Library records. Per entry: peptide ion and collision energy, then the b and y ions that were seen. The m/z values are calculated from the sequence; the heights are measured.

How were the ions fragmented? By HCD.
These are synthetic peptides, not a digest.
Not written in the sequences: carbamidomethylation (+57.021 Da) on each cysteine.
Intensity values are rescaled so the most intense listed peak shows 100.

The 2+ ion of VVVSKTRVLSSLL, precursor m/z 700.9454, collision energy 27
132.102   5 <y1>
199.144   100 <b2>
245.186   16 <y2>
298.213   22 <b3>
332.218   4 <y3>
385.245   9 <b4>
419.250   10 <y4>
435.282   2 <b8++>
491.824   12 <b9++>
508.827   3 <y9++>
513.340   5 <b5>
532.334   4 <y5>
535.340   11 <b10++>
552.343   19 <y10++>
578.856   29 <b11++>
601.877   67 <y11++>
614.387   3 <b6>
631.403   2 <y6>
635.398   45 <b12++>
651.411   19 <y12++>
770.488   4 <b7>
787.504   6 <y7>
869.557   6 <b8>
888.551   27 <y8>
982.641   18 <b9>
1016.646   11 <y9>
1069.673   5 <b10>
1103.678   37 <y10>
1156.705   8 <b11>
1202.747   31 <y11>
1269.789   3 <b12>

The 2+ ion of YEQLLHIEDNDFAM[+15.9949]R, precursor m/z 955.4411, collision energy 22
175.119   6 <y1>
421.172   25 <b3>
534.256   26 <b4>
540.260   37 <y4>
632.275   19 <y10++>
647.340   35 <b5>
688.817   8 <y11++>
745.359   13 <y12++>
769.330   39 <y6>
784.399   42 <b6>
809.388   48 <y13++>
884.357   16 <y7>
897.483   47 <b7>
1013.399   58 <y8>
1026.526   7 <b8>
1126.483   42 <y9>
1141.552   35 <b9>
1263.542   100 <y10>
1370.622   26 <b11>
1376.626   20 <y11>
1489.710   6 <y12>

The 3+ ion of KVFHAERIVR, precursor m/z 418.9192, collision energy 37
175.119   47 <y1>
228.171   3 <b2>
272.190   5 <y4++>
274.187   4 <y2>
336.711   2 <y5++>
356.692   4 <b6++>
372.230   14 <y6++>
375.239   3 <b3>
387.271   9 <y3>
440.759   47 <y7++>
514.293   100 <y8++>
543.373   4 <y4>
563.828   65 <y9++>
672.415   2 <y5>
712.378   2 <b6>
743.452   10 <y6>
880.511   3 <y7>

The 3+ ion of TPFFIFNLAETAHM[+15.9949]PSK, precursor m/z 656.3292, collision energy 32
147.113   36 <y1>
199.108   60 <b2>
234.145   8 <y2>
308.150   6 <y5++>
331.198   88 <y3>
343.668   7 <y6++>
346.176   52 <b3>
394.192   10 <y7++>
458.713   11 <y8++>
478.233   33 <y4>
493.245   42 <b4>
494.232   36 <y9++>
550.774   21 <y10++>
606.329   39 <b5>
607.795   24 <y11++>
615.292   54 <y5>
681.330   71 <y12++>
686.329   41 <y6>
737.872   32 <y13++>
753.397   30 <b6>
787.377   72 <y7>
811.406   51 <y14++>
867.440   80 <b7>
884.940   37 <y15++>
916.419   100 <y8>
980.524   24 <b8>
987.456   93 <y9>
1100.541   22 <y10>
1214.583   28 <y11>
1361.652   8 <y12>

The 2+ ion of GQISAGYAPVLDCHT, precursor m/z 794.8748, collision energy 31
120.066   4 <y1>
186.087   100 <b2>
257.124   18 <y2>
299.171   20 <b3>
386.203   10 <b4>
417.155   24 <y3>
421.197   3 <y7++>
532.182   21 <y4>
645.266   21 <y5>
677.325   5 <b7>
841.387   85 <y7>
912.424   35 <y8>
1075.488   14 <y9>
1132.509   38 <y10>
1203.546   17 <y11>
1290.578   30 <y12>
1403.662   5 <y13>

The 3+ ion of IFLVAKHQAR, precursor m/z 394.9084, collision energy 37
175.119   40 <y1>
246.156   13 <y2>
256.140   35 <y4++>
261.160   42 <b2>
320.188   12 <y5++>
355.706   21 <y6++>
374.215   36 <y3>
405.241   14 <y7++>
461.783   5 <y8++>
511.274   100 <y4>
535.317   2 <y9++>
639.369   34 <y5>
710.406   84 <y6>
809.474   38 <y7>
922.558   3 <y8>

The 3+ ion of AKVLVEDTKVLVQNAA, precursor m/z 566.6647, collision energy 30
161.092   46 <y2>
200.139   52 <b2>
275.135   14 <y3>
299.208   32 <b3>
320.705   3 <b6++>
378.219   2 <b7++>
403.194   7 <y4>
412.292   40 <b4>
428.742   2 <b8++>
472.282   2 <y9++>
492.790   8 <b9++>
502.262   3 <y5>
511.360   57 <b5>
542.324   27 <b10++>
598.866   84 <b11++>
640.403   29 <b6>
648.400   100 <b12++>
712.430   61 <b13++>
755.430   25 <b7>
769.451   57 <b14++>
804.970   4 <b15++>
856.477   14 <b8>
984.572   9 <b9>
1083.641   11 <b10>
1196.725   9 <b11>
1295.793   5 <b12>

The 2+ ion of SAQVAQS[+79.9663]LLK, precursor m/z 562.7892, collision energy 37
147.113   81 <y1>
159.076   100 <b2>
260.197   40 <y2>
287.135   88 <b3>
370.191   4 <y6++>
373.281   33 <y3>
386.203   13 <b4>
457.241   6 <b5>
540.279   17 <y4>
668.338   5 <y5>
739.375   49 <y6>
838.443   34 <y7>

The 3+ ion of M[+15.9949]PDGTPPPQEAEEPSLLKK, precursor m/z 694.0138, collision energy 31
147.113   13 <y1>
245.095   19 <b2>
275.208   19 <y2>
343.234   13 <y6++>
360.122   6 <b3>
388.292   15 <y3>
417.144   7 <b4>
501.376   2 <y4>
507.795   7 <y9++>
518.192   100 <b5>
572.316   3 <y10++>
588.408   5 <y5>
615.244   50 <b6>
684.872   17 <y12++>
685.461   82 <y6>
712.297   21 <b7>
733.398   41 <y13++>
781.925   95 <y14++>
809.350   4 <b8>
814.503   27 <y7>
832.449   2 <y15++>
937.408   11 <b9>
943.546   42 <y8>
966.999   6 <y18++>
1014.583   49 <y9>
1066.451   3 <b10>
1143.626   43 <y10>
1271.684   9 <y11>
1368.737   21 <y12>
1465.790   5 <y13>

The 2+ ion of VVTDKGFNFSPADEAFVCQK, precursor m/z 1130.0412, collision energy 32
147.113   5 <y1>
199.144   33 <b2>
275.171   15 <y2>
300.192   8 <b3>
415.219   11 <b4>
435.202   100 <y3>
534.270   45 <y4>
543.314   9 <b5>
600.335   16 <b6>
681.339   42 <y5>
689.836   1 <b13++>
747.404   20 <b7>
752.376   24 <y6>
754.357   4 <b14++>
789.875   3 <b15++>
861.446   11 <b8>
863.410   6 <b16++>
881.419   24 <y7>
912.944   2 <b17++>
922.935   16 <y16++>
980.449   8 <y17++>
996.445   13 <y8>
1008.515   11 <b9>
1030.973   11 <y18++>
1067.483   6 <y9>
1080.507   3 <y19++>
1095.547   16 <b10>
1164.535   69 <y10>
1192.600   1 <b11>
1251.567   37 <y11>
1263.637   3 <b12>
1378.664   7 <b13>
1398.636   18 <y12>
1507.706   3 <b14>
1512.679   16 <y13>
1578.743   5 <b15>
1659.747   5 <y14>
1716.769   17 <y15>
1725.812   3 <b16>
1824.880   4 <b17>
1844.864   2 <y16>
1984.911   1 <b18>

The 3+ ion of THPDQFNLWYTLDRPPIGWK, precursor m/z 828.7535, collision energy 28
147.113   4 <y1>
239.114   100 <b2>
333.192   1 <y2>
390.214   5 <y3>
427.256   4 <y7++>
451.194   1 <b4>
591.835   1 <y10++>
673.367   3 <y11++>
697.403   7 <y6>
766.406   1 <y12++>
840.363   3 <b7>
853.504   6 <y7>
879.970   1 <y14++>
894.429   1 <b14++>
953.448   7 <b8>
968.531   5 <y8>
1017.533   4 <y16++>
1076.534   4 <b18++>
1081.615   4 <y9>
1123.573   46 <y18++>
1182.663   10 <y10>
1345.726   9 <y11>
1531.806   3 <y12>